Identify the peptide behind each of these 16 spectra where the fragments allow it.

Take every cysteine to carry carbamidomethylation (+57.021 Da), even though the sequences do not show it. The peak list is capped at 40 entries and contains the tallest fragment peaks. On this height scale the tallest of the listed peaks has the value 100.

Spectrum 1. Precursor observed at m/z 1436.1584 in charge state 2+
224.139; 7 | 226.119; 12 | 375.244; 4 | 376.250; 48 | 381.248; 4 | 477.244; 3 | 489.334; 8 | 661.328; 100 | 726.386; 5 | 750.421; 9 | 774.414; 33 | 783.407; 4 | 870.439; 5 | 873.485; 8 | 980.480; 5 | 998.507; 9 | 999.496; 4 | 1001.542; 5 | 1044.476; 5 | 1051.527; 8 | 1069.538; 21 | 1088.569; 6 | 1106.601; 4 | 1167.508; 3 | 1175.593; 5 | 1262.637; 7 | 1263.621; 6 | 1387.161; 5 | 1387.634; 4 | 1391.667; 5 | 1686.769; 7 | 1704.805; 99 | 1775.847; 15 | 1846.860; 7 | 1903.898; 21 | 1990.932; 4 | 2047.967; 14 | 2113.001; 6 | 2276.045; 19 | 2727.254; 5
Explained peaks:
  477.24 y4
  661.33 y6 +PS
  774.41 y7 +L
  873.49 y8 +V
  1001.54 y9 +Q
  1088.57 y10 +S
  1175.59 y11 +S
  1262.64 y12 +S
  1391.67 y13 +E
  1704.81 y16 +PSE
  1775.85 y17 +A
  1846.86 y18 +A
  1903.90 y19 +G
  1990.93 y20 +S
  2047.97 y21 +G
  2276.05 y23 +PM
  1167.51 b12
  1686.77 y16-H2O
  726.39 b7-H3PO4
  783.41 b8-H3PO4
  870.44 b9-H3PO4
  998.51 b11-H3PO4
  1069.54 b12-H3PO4
  2113.00 b22-H3PO4
  1387.16 prec-H3PO4 2+
Putative peptide: ITTLS(+79.97)PMGSGAAPSEESSSQVLPSSSQR (highly likely); or ITT(+79.97)LSPMGSGAAPSEESSSQVLPSSSQR (less likely)
The site of the modification is ambiguous.
Modifications: phosphorylation on S5 | Order not shown by the fragments: I1-S5, P6-M7, P13-E15, P23-S24, S25-R28

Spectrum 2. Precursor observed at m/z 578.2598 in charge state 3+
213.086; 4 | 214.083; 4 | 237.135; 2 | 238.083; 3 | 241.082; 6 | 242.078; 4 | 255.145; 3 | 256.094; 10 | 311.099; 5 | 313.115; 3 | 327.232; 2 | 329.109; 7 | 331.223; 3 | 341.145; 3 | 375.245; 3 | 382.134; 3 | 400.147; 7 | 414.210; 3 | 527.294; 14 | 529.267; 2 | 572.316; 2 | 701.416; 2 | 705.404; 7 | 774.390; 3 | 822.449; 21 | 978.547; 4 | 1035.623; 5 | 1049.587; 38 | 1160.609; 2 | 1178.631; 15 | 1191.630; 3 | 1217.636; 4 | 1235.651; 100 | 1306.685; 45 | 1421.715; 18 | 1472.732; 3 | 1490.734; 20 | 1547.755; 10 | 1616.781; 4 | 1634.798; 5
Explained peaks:
  527.29 y5
  822.45 y8 +PPT
  978.55 y9 +R
  1049.59 y10 +A
  1178.63 y11 +E
  1235.65 y12 +G
  1306.69 y13 +A
  1421.72 y14 +D
  255.15 y2-NH3
  1160.61 y11-H2O
  1217.64 y12-H2O
  1490.73 y15-H3PO4
  1547.76 y16-H3PO4
  774.39 y16-H3PO4 2+
  214.08 b3-H3PO4
  329.11 b4-H3PO4
  400.15 b5-H3PO4
  414.21 internal GEAR
Putative peptide: SGS(+79.97)DAGEARPPTPASPR (more likely than not); or S(+79.97)GSDAGEARPPTPASPR (less likely)
The site of the modification is ambiguous.

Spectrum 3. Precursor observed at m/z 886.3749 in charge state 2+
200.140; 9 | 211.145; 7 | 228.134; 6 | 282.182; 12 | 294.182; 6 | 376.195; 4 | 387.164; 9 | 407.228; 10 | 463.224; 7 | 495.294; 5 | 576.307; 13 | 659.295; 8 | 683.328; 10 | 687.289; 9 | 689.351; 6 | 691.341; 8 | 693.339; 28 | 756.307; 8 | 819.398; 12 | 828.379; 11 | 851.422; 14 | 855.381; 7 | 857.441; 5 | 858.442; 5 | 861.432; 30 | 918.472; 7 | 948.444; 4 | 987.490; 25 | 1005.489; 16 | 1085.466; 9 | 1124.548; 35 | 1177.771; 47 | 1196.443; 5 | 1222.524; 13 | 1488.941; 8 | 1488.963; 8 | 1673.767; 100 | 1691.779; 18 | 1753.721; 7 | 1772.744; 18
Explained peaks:
  376.20 y4
  463.22 y5 +S
  576.31 y6 +L
  691.34 y7 +D
  819.40 y8 +Q
  918.47 y9 +V
  1085.47 y10 +S(+79.97)
  1222.52 y11 +H
  387.16 b3 +(-17.03)-QQF
  687.29 b5 +YH
  1196.44 b9
  987.49 y10-H3PO4
  1124.55 y11-H3PO4
  756.31 b6-H3PO4
  855.38 b7-H3PO4
  659.30 a5
Putative peptide: (-17.03)-QQFYHS(+79.97)VQDLSGGSR (almost certain)
Modifications: cyclisation to pyroglutamate on the N-terminus and phosphorylation on S6 | Order not shown by the fragments: Q1-F3, G12-R15

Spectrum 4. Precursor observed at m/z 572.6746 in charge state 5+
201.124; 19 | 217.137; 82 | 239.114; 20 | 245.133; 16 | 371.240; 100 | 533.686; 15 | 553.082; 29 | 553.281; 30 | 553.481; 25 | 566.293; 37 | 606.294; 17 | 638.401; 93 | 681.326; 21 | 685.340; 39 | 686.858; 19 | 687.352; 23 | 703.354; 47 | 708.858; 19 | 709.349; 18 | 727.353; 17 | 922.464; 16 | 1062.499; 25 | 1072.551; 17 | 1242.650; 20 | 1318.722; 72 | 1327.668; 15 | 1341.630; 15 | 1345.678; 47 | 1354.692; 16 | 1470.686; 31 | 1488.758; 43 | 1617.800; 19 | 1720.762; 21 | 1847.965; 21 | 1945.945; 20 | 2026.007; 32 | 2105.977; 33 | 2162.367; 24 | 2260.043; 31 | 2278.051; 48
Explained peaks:
  371.24 y3 +PVR
  638.40 y6 +PGI
  708.86 y12 2+
  1720.76 y14 +HS(+79.97)
  239.11 b2 +HT
  566.29 b5 +VVE
  703.35 b6 +H
  1318.72 y12-H3PO4
  1945.95 y17-H3PO4
  685.34 b6-H2O
  1345.68 b12-H3PO4
  1062.50 b18-H3PO4 2+
  2278.05 b20-H3PO4
  553.08 prec-H3PO4 5+
  201.12 internal TV
  553.28 prec-H3PO4 5+ M+1
  553.48 prec-H3PO4 5+ M+2
Putative peptide: HTVVEHLVSHHS(+79.97)PQRTES(+79.97)PGIPVR (about even); or HTVVEHLVS(+79.97)HHSPQRTES(+79.97)PGIPVR (less likely); or HTVVEHLVSHHS(+79.97)PQRT(+79.97)ESPGIPVR (less likely)
The site of the modification is ambiguous.

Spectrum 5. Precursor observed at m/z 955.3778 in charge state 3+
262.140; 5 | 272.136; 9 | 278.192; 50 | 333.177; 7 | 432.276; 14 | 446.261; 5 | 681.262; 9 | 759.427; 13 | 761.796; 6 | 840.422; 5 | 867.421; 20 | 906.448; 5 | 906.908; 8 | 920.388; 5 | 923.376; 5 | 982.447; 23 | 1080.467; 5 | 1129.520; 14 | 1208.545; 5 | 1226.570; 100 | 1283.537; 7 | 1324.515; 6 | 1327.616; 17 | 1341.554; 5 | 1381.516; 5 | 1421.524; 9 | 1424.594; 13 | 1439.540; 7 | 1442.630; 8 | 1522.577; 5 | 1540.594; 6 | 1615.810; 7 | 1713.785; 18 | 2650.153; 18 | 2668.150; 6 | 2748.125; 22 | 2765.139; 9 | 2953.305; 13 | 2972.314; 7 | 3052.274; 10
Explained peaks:
  262.14 y2 +DK
  333.18 y3 +A
  446.26 y4 +L
  867.42 y8
  982.45 y9 +D
  1129.52 y10 +F
  1226.57 y11 +P
  1327.62 y12 +T
  272.14 b2 +RD
  681.26 b5 +S(+79.97)LE
  840.42 b7-H3PO4
  920.39 b7-H2O
  1324.52 b11-H3PO4
  1439.54 b12-H3PO4
  1540.59 b13-H3PO4
Putative peptide: RDS(+79.97)LEKESS(+79.97)DDDTPFDGSNYLADK (about even); or RDS(+79.97)LEKES(+79.97)SDDDTPFDGSNYLADK (about even)
The site of the modification is ambiguous.

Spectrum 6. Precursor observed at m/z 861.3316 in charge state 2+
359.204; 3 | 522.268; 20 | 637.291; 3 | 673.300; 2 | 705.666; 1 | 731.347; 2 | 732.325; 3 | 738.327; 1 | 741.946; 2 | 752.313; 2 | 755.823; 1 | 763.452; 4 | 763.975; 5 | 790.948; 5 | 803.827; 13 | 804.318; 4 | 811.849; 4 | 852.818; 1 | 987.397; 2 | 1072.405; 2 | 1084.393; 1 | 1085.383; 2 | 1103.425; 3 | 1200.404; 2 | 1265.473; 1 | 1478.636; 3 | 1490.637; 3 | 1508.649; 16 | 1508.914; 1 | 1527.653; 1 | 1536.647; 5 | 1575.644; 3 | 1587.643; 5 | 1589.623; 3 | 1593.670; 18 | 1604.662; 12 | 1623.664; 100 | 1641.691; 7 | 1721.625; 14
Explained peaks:
  359.20 y3 +PSR
  522.27 y4 +Y
  637.29 y5 +D
  752.31 y6 +D
  803.83 y13 2+
  1085.38 b9
  1200.40 b10 +D
  673.30 y12-H3PO4 2+
  1508.65 y13-H3PO4
  1589.62 y13-NH3
  987.40 b9-H3PO4
  1265.47 b11-H3PO4
  852.82 prec-NH3 2+
Putative peptide: DYGHSSS(+79.97)RDDYPSR (less likely); or DYGHS(+79.97)SSRDDYPSR (less likely); or DYGHSS(+79.97)SRDDYPSR (less likely)
The site of the modification is ambiguous.

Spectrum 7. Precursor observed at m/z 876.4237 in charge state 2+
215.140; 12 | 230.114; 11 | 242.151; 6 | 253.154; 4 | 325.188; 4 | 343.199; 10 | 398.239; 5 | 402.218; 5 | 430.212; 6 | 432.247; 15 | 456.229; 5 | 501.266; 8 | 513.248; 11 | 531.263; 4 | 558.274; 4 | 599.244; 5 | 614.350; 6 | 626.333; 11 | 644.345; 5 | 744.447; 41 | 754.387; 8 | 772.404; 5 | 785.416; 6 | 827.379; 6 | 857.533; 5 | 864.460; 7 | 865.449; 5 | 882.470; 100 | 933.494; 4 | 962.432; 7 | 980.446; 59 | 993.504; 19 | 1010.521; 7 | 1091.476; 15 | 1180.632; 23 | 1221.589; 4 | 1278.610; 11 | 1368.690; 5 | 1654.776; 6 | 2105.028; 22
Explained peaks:
  432.25 y4
  599.24 y5 +S(+79.97)
  980.45 y9
  1221.59 y11 +LQ
  1278.61 y12 +G
  215.14 b2 +TL
  343.20 b4 +AG
  531.26 b6 +MG
  644.35 b7 +L
  772.40 b8 +Q
  501.27 y5-H3PO4
  614.35 y6-H3PO4
  785.42 y8-H3PO4
  882.47 y9-H3PO4
  962.43 y9-H2O
  1010.52 y10-H3PO4
  1091.48 y10-NH3
  1180.63 y12-H3PO4
  1368.69 y14-H3PO4
  325.19 b4-H2O
  456.23 b5-H2O
  513.25 b6-H2O
  626.33 b7-H2O
  754.39 b8-H2O
  242.15 internal LQ
  430.21 internal MGLQ
Putative peptide: TLAGMGLQPGNIS(+79.97)PTSK (almost certain)
Modifications: phosphorylation on S13 | Order not shown by the fragments: T1-L2, A3-G4, P9-I12, P14-K17

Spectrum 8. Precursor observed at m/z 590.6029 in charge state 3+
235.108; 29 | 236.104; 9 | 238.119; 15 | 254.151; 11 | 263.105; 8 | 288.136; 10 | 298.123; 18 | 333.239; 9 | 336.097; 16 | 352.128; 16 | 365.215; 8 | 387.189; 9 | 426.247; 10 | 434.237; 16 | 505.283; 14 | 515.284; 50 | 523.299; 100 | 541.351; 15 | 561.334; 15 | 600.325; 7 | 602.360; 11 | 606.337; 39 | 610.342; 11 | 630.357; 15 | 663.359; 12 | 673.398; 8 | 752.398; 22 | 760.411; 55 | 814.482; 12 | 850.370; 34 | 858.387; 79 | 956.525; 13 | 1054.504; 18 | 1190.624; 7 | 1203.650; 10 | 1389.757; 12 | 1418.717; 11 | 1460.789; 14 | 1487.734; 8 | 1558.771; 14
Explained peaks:
  515.28 y5
  850.37 y8 +PGT(+79.97)
  352.13 b3 +LAS(+79.97)
  752.40 y8-H3PO4
  254.15 b3-H3PO4
Putative peptide: LAS(+79.97)PM(+15.99)KPVPGT(+79.97)PPSSK (about even)

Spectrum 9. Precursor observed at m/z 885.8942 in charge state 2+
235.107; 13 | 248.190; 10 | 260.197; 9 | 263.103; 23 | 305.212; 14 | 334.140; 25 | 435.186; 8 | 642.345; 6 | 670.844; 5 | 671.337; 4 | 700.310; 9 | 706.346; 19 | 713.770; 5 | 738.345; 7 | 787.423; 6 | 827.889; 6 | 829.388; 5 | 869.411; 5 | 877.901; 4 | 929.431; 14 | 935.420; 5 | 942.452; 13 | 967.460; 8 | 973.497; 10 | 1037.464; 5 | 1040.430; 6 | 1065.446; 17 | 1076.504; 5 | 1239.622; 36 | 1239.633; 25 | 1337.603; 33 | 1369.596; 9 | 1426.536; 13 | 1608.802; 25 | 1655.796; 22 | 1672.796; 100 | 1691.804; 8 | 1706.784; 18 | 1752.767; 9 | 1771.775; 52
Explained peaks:
  260.20 y2 +LK
  706.35 y6
  973.50 y9 +PGL
  1065.45 b9
  642.35 y6-CH4SO
  1076.50 y10-CH4SO
  700.31 b6-H3PO4
  967.46 b9-H3PO4
Putative peptide: MEVDRS(+79.97)PGLPM(+15.99)SDLK (about even)

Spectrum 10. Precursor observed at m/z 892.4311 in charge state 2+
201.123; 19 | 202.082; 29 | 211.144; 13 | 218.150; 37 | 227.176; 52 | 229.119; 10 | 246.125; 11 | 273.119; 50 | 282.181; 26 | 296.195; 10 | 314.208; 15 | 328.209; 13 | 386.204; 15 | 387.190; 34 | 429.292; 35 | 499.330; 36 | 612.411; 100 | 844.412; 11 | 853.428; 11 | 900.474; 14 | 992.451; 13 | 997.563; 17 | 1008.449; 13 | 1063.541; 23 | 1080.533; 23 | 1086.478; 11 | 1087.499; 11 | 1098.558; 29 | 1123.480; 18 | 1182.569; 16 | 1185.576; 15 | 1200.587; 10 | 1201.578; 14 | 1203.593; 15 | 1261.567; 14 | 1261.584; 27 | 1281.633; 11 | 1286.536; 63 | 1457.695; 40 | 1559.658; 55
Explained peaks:
  218.15 y2 +AK
  201.12 b2 +LS
  314.21 b3 +L
  296.20 b3-H2O
Putative peptide: LSLDLLSQM(+15.99)S(+79.97)PGDLAK (about even); or LSLDLLS(+79.97)QM(+15.99)SPGDLAK (less likely)
The site of the modification is ambiguous.

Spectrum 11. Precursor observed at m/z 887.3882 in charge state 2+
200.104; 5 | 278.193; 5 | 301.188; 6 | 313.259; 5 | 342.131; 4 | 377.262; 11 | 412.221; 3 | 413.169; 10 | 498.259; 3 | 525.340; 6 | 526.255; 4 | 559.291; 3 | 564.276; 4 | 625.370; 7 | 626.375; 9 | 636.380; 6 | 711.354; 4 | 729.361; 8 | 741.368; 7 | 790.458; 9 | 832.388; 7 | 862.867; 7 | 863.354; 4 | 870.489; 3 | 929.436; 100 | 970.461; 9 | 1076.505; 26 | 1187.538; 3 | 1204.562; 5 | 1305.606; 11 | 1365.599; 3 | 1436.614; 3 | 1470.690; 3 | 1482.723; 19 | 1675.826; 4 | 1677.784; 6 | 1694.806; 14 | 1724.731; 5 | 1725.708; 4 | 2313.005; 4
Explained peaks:
  832.39 y7
  929.44 y8 +P
  1076.51 y9 +F
  1204.56 y10 +Q
  1305.61 y11 +T
  1187.54 y10-NH3
Putative peptide: TS(+79.97)SLTQFPPSQSEER (less likely); or T(+79.97)SSLTQFPPSQSEER (less likely); or TSS(+79.97)LTQFPPSQSEER (less likely)
The site of the modification is ambiguous.

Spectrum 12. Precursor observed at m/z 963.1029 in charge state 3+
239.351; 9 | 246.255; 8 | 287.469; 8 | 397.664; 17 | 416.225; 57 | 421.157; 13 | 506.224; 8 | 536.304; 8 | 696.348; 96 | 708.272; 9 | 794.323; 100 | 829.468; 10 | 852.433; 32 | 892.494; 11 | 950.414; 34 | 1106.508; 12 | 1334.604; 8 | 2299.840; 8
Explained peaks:
  416.23 y4
  794.32 y8
  397.66 y8 2+
  950.41 y10 +GV
  1106.51 y12 +GV
  506.22 b5
  708.27 b7 +SD
  696.35 y8-H3PO4
  852.43 y10-H3PO4
  421.16 internal PYC
Putative peptide: DVSGFSDPYCLLGIEQGVGVPGGS(+79.97)PGSR (about even)

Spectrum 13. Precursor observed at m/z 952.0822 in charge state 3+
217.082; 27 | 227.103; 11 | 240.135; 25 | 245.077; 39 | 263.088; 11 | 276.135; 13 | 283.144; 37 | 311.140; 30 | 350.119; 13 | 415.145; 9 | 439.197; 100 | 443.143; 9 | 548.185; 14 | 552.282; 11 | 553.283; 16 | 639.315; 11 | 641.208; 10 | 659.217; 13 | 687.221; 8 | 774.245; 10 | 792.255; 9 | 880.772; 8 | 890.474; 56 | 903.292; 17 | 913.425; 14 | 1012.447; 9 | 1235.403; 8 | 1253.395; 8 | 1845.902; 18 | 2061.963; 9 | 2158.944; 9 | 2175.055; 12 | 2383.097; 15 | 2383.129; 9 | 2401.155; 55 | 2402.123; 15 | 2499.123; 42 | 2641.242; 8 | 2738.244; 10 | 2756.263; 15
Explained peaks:
  890.47 y8
  2499.12 y23-H3PO4
  240.14 b2-H2O
Putative peptide: EKPELS(+79.97)EPS(+79.97)HLNGPSSDPEAAFLSR (less likely); or EKPELSEPS(+79.97)HLNGPSS(+79.97)DPEAAFLSR (less likely); or EKPELSEPS(+79.97)HLNGPS(+79.97)SDPEAAFLSR (less likely); or EKPELS(+79.97)EPSHLNGPSS(+79.97)DPEAAFLSR (less likely)
The site of the modification is ambiguous.

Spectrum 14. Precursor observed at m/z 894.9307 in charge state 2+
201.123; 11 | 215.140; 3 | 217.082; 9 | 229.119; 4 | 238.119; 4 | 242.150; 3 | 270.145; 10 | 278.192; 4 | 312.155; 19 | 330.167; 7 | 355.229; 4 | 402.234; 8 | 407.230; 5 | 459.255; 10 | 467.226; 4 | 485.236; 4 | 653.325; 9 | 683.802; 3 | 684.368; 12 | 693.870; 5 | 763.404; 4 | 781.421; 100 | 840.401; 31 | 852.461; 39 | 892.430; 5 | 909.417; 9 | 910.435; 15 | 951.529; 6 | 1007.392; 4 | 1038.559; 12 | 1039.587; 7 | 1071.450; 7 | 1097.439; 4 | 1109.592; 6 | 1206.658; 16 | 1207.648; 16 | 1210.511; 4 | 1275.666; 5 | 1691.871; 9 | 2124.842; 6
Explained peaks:
  402.23 y4
  459.26 y5 +G
  684.37 y7 +PQ
  781.42 y8 +P
  852.46 y9 +A
  951.53 y10 +V
  1038.56 y11 +S
  1109.59 y12 +A
  1206.66 y13 +P
  763.40 y8-H2O
  1275.67 y14-H3PO4
  270.15 b3-H2O
  485.24 b5-H3PO4
  653.33 b7-H3PO4
  201.12 internal SL
  242.15 internal LQ
Putative peptide: SSLQS(+79.97)PASVAPPQGPGTK (highly likely)
Modifications: phosphorylation on S5 | Order not shown by the fragments: S1-S5, P12-Q13, P15-K18

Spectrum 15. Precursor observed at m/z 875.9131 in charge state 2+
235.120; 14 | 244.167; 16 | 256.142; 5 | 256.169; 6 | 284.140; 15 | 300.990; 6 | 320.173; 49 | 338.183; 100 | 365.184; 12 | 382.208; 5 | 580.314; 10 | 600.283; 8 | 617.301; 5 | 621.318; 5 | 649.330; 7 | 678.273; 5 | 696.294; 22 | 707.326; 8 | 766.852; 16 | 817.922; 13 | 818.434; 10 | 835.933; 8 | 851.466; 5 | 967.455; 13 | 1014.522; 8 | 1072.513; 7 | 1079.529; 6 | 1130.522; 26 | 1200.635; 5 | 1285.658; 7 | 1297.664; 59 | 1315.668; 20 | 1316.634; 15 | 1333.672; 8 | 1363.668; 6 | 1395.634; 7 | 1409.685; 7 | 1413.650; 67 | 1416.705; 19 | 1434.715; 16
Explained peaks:
  244.17 y2 +PK
  696.29 y6
  967.46 y9 +GIT
  1130.52 y10 +Y
  1413.65 y12 +PW
  707.33 y12 2+
  338.18 b3 +SLH
  621.32 b5 +PW
  1315.67 y12-H3PO4
  1395.63 y12-H2O
  766.85 y13-H2O 2+
  320.17 b3-H2O
  1409.69 b13-H3PO4
  235.12 internal HP
  284.14 internal PW
Putative peptide: SLHPWYGITPTSS(+79.97)PK (more likely than not); or SLHPWYGITPTS(+79.97)SPK (less likely); or SLHPWYGITPT(+79.97)SSPK (less likely)
The site of the modification is ambiguous.

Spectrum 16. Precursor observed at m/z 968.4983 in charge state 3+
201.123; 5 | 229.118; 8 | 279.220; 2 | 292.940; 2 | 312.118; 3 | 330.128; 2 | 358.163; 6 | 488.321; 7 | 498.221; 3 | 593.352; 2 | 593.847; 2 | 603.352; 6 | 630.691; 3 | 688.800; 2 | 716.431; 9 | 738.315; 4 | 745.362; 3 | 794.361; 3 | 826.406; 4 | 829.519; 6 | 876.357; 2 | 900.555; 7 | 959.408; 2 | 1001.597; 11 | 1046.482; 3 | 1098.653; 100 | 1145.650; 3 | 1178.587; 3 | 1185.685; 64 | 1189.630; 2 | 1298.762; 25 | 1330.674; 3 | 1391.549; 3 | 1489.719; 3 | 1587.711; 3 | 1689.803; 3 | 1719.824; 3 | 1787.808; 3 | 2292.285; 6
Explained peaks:
  488.32 y4
  603.35 y5 +D
  716.43 y6 +I
  829.52 y7 +L
  900.56 y8 +A
  1001.60 y9 +T
  1098.65 y10 +P
  1185.69 y11 +S
  593.35 y11 2+
  1298.76 y12 +L
  229.12 b2 +VE
  358.16 b3 +E
  826.41 b8
  1145.65 y22-H3PO4 2+
  498.22 b5-H2O
  1178.59 b12-H3PO4
  738.32 b14-NH3 2+
  1587.71 b15-H2O
  794.36 b15-H2O 2+
  1787.81 b17-H2O
  201.12 a2
  312.12 internal EEA-H2O
  330.13 internal EEA
Putative peptide: VEEASPGRPS(+79.97)SVDTLLSPTALIDSILR (about even); or VEEASPGRPSS(+79.97)VDTLLSPTALIDSILR (about even)
The site of the modification is ambiguous.

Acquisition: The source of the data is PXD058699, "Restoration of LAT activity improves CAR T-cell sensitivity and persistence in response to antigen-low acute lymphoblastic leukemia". Sample from Homo sapiens. Digestion of the proteins employed trypsin. Instrument | Q Exactive HF-X. Processing: isotope clusters collapsed and converted to charge 1; other peaks left as measured.